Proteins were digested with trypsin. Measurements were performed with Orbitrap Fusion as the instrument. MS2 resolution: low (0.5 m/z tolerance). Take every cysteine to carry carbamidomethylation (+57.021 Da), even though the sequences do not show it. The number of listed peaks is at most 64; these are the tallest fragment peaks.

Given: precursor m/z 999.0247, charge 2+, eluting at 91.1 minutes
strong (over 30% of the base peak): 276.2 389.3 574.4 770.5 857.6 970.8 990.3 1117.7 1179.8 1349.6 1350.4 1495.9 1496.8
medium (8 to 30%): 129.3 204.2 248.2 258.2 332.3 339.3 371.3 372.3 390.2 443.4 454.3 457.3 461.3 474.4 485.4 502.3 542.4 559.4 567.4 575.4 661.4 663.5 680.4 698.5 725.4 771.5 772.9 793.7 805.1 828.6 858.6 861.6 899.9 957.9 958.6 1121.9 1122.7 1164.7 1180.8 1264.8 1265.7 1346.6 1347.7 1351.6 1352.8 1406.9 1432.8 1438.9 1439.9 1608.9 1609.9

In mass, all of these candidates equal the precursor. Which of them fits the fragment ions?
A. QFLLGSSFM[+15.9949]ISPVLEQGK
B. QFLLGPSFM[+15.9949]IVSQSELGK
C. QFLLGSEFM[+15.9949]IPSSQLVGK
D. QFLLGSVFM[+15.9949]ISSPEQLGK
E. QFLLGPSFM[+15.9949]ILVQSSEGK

QFLLGSSFM[+15.9949]ISPVLEQGK (A).

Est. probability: 0.99
Marked peaks: [(990.3, "precursor-H2O++"), (389.3, "b3"), (857.6, "y8"), (770.5, "y7"), (1495.9, "y14"), (276.2, "b2"), (1496.8, "y14 isotope"), (1117.7, "y10"), (574.4, "y5"), (970.8, "y9"), (1264.8, "y11"), (332.3, "y3"), (858.6, "y8 isotope"), (461.3, "y4"), (372.3, "b3-NH3"), (861.6, "y16++"), (1438.9, "y13"), (204.2, "y2"), (771.5, "y7 isotope"), (1608.9, "y15"), (371.3, "b3-H2O"), (502.3, "b4"), (542.4, "b5-NH3"), (805.1, "y15++"), (485.4, "b4-NH3"), (248.2, "a2"), (474.4, "a4"), (390.2, "b3 isotope"), (1265.7, "y11 isotope"), (1439.9, "y13 isotope"), (575.4, "y5 isotope"), (443.4, "y4-H2O"), (129.3, "y1-H2O"), (559.4, "b5"), (1609.9, "y15 isotope"), (258.2, "b2-H2O")]